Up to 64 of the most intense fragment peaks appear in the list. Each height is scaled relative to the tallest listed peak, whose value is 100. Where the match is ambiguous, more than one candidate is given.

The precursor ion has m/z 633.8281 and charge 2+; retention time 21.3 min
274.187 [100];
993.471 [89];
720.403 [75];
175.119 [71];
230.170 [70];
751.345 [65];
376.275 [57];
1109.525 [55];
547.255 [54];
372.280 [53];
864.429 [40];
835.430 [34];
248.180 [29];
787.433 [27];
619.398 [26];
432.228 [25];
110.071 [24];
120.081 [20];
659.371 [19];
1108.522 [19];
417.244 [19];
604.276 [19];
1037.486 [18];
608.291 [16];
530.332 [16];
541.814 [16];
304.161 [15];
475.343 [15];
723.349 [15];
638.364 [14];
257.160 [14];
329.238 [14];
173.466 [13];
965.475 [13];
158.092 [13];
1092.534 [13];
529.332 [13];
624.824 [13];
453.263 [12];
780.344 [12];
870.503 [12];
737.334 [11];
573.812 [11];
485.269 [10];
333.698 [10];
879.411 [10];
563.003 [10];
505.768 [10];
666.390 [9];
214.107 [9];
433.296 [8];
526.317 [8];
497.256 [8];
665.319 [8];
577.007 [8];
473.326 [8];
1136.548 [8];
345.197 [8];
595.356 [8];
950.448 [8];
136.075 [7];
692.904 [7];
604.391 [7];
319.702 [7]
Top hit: (tmt)-SDN(deam)GFLEVR
Estimated confidence: 99%
Modifications: a TMT 6/10/11-plex tag on the N-terminus and deamidation on N3; Calculated monoisotopic mass: 1265.6455 Da; Explained intensity: 52%; Protein's organism: Chaetomium thermophilum; Measured neutral mass: 1265.642 Da; Order not fixed by the main ion series: none
Assigned peaks:
m/z 175.119: y1
m/z 274.187: y2
m/z 720.403: y6
m/z 835.430: y7
m/z 950.448: y8
m/z 432.228: b2
m/z 547.255: b3
m/z 604.276: b4
m/z 751.345: b5
m/z 864.429: b6
m/z 993.471: b7
m/z 1092.534: b8
m/z 158.092: y1-NH3
m/z 257.160: y2-NH3
m/z 723.349: a5
m/z 965.475: a7
m/z 624.824: p-H2O 2+
m/z 120.081: imm. F
m/z 230.170: intact tag

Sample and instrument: The sample analysed here came from Thermochaetoides thermophila. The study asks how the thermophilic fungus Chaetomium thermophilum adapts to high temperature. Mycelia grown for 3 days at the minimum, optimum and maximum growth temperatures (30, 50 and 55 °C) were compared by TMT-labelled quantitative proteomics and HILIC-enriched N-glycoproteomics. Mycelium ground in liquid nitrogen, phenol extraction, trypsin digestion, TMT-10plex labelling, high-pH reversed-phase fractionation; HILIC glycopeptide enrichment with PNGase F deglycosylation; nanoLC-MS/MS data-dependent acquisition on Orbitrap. Recorded for this sample: strain: CGMCC 3.17990; material: mycelium; medium: CCM medium; time: 3 days growth; temperature: 30, 50 and 55 °C mixed in one TMT set; fraction: 1. The peptides come from proteins digested with trypsin. MS/MS on Q Exactive Plus, fragmentation by HCD.